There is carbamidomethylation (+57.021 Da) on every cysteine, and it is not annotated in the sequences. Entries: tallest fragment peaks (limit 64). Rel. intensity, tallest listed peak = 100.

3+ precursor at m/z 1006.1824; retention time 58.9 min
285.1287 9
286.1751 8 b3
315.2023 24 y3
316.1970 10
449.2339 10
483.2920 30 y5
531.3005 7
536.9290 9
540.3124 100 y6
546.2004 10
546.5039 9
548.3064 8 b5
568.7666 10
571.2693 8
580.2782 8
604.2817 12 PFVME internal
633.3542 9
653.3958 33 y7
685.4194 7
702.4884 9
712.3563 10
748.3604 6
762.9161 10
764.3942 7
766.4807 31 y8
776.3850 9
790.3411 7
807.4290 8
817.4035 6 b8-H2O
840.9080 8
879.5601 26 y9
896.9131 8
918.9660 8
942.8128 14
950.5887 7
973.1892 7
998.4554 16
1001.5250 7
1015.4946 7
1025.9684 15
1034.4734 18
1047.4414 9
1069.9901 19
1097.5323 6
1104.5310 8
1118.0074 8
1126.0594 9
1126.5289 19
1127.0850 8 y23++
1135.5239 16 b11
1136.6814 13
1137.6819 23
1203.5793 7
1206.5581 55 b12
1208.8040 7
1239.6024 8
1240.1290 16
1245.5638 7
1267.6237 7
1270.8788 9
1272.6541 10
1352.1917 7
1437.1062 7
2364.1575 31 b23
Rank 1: TIAVYSEADANAPFVMEADAAILIGPAPAK
Confidence: fairly confident
Modified residues: none; Formula: C136H214N32O43S; Calculated mass: 3015.5263 Da; Precursor error: -0.3 ppm; Backbone bonds with an ion: 11 of 29; Organism: Caulobacter vibrioides; Neutral mass: 3015.525 Da; Stretches of unproven order: T1-A3, V4-Y5, S6-E7, A8-N11, P13-A21, P26-A27, P28-K30

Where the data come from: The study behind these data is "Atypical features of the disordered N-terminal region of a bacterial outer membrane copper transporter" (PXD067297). The sample material stems from Caulobacter vibrioides NA1000. Experimental condition: strain: NA1000; medium: PYE. The digest was prepared with trypsin. MS used: timsTOF Pro.